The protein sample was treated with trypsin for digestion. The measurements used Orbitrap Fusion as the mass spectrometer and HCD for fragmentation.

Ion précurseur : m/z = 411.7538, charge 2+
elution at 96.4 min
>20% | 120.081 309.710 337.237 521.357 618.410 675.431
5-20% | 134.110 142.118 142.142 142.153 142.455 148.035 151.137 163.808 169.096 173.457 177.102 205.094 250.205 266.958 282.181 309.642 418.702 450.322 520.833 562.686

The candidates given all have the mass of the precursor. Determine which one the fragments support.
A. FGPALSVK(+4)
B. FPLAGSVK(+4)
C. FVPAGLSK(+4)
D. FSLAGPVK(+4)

Option: A; peptide: FGPALSVK(+4). Count the b and y ions that match: 9 for A, 4 for B, 2 for C and 3 for D.

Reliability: 0.99
Fragment matches:
y1 +K(+4): 151.137
y2 +V: 250.205
y3 +S: 337.237
y4 +L: 450.322
y5 +A: 521.357
y6 +P: 618.410
y6²⁺: 309.710
y7 +G: 675.431
b2 +FG: 205.094
y1-NH3: 134.110
a2: 177.102
PA internal: 169.096
PAL internal: 282.181
immonium F: 120.081